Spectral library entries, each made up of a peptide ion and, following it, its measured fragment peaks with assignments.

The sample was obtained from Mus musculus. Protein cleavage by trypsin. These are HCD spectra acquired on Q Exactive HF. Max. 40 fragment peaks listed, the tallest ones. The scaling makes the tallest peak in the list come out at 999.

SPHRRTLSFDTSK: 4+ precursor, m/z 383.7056
103.054/33;110.072/126 [immonium H];120.081/999 [immonium F];129.102/426 [y1-H2O];130.086/260 [y1-NH3]
136.076/61;145.098/33;147.113/293 [y1];148.985/32;158.643/30
190.591/29;214.845/170;216.135/37 [y2-H2O];226.494/33;234.144/240 [y2]
265.163/34;274.169/48;303.180/45;314.111/34;335.193/186 [y3]
346.691/35;347.187/49;352.197/41;363.570/42;363.900/42
368.202/39 [b6 2+];424.748/160 [b7 2+];425.242/51;432.209/54 [y4-H2O];450.224/154 [y4]
453.255/42;454.267/308;459.259/365 [b8-H2O 2+];468.262/701 [b8 2+];507.270/37
512.670/34;527.800/348;541.799/167 [b9 2+];599.313/167 [b10 2+];1398.026/37
Probability: 0.99